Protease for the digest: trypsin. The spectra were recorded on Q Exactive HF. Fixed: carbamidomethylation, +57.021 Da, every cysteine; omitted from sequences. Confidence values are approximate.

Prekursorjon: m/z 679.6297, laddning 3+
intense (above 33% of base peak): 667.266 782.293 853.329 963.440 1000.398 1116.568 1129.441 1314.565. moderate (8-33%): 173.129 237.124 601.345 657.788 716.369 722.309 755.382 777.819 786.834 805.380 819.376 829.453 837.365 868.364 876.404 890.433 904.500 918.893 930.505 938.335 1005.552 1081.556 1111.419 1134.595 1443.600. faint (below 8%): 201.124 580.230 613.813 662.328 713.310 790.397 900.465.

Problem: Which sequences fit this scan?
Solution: {"TVTYEEGKEFADSCNMR": "99%"}

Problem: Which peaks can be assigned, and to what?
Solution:
- a2, 173.129
- b2, 201.124
- y4, 580.230
- y11(2+), 657.788
- y5, 667.266
- y12-18(2+), 713.310
- y12(2+), 722.309
- y13-18(2+), 777.819
- y6, 782.293
- y13(2+), 786.834
- y7, 853.329
- y14(2+), 868.364
- b8-18, 890.433
- y15(2+), 918.893
- y8, 1000.398
- y9-18, 1111.419
- y9, 1129.441
- y11, 1314.565
- y12, 1443.600
Probable second peptide in the scan: LQGETLDQQLGR, charge 2, m/z 679.36; its peaks: y5 601.345, y6 716.369, y7 829.453, y8 930.505, y10 1116.568